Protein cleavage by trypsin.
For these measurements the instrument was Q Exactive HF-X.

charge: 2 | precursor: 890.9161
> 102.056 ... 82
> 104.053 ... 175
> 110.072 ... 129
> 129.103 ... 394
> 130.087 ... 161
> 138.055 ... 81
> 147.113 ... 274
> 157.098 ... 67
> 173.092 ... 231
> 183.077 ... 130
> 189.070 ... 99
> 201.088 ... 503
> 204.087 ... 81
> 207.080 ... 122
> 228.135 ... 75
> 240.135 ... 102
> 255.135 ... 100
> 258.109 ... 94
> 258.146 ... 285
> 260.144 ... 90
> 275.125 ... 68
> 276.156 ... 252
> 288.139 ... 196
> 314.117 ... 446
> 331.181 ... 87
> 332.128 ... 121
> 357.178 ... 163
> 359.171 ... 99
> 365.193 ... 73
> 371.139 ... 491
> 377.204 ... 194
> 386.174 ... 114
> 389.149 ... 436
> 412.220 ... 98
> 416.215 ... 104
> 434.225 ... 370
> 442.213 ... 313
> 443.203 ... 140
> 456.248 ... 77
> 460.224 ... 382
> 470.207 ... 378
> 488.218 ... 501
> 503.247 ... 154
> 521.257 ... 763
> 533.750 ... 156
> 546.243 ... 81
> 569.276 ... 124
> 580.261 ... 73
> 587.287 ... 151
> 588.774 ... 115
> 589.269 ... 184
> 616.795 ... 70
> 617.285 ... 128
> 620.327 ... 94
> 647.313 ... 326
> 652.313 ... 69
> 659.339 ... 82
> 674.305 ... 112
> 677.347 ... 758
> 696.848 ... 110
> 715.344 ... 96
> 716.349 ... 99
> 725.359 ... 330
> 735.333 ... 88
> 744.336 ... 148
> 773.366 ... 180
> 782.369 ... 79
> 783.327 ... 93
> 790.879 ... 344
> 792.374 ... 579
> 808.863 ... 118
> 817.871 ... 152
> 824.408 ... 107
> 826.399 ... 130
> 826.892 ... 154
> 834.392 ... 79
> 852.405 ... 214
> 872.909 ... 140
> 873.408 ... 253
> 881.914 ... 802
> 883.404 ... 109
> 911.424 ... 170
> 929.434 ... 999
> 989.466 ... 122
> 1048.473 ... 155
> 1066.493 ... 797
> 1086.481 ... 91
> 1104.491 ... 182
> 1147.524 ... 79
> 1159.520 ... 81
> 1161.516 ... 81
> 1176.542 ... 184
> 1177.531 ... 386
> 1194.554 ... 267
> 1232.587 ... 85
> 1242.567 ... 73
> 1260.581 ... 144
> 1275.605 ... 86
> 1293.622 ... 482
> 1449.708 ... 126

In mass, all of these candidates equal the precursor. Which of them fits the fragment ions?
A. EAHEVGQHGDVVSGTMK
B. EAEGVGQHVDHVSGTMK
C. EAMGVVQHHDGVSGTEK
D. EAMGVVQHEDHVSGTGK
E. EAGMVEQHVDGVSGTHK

Final answer: C, EAMGVVQHHDGVSGTEK. Matched fragment ions of the b and y series: 7 for A, 7 for B, 32 for C, 20 for D and 11 for E.

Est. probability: 99%
Peak annotations: 929.434 [y9] | 881.914 [precursor-H2O 2+] | 1066.493 [y10] | 521.257 [y5] | 677.347 [y7] | 792.374 [y8] | 201.088 [b2] | 488.218 [b5] | 371.139 [b4-H2O] | 1293.622 [y12] | 314.117 [b3-H2O] | 389.149 [b4] | 129.103 [y1-H2O] | 1177.531 [y11-NH3] | 460.224 [a5] | 470.207 [b5-H2O] | 434.225 [y4] | 790.879 [y15 2+] | 725.359 [y14 2+] | 647.313 [y12 2+] | 258.146 [y2-H2O] | 147.113 [y1] | 1194.554 [y11] | 276.156 [y2] | 173.092 [a2] | 852.405 [b8] | 288.139 [internal MGV] | 377.204 [y3] | 1176.542 [y11-H2O] | 589.269 [y11-NH3 2+] | 1104.491 [b10] | 104.053 [Imm-M] | 911.424 [y9-H2O] | 130.087 [y1-NH3] | 533.750 [y10 2+] | 1048.473 [y10-H2O] | 503.247 [y5-H2O] | 817.871 [b16 2+] | 587.287 [b6] | 744.336 [b15-H2O 2+] | 1260.581 [b12] | 183.077 [b2-H2O] | 826.399 [y16 2+] | 110.072 [Imm-H] | 1449.708 [y14] | 569.276 [b6-H2O] | 989.466 [b9] | 332.128 [b3] | 808.863 [b16-H2O 2+] | 588.774 [y11-H2O 2+] | 674.305 [b13 2+] | 696.848 [y13 2+] | 824.408 [a8] | 416.215 [y4-H2O] | 716.349 [y14-H2O 2+] | 189.070 [internal MG] | 715.344 [b7] | 620.327 [y6] | 1086.481 [b10-H2O] | 1275.605 [y12-H2O] | 1232.587 [a12] | 102.056 [a1] | 659.339 [y7-H2O] | 1161.516 [b11] | 782.369 [y15-NH3 2+] | 834.392 [b8-H2O] | 228.135 [internal VQ] | 365.193 [internal VQH] | 1242.567 [b12-H2O] | 275.125 [internal HH] | 157.098 [internal GV]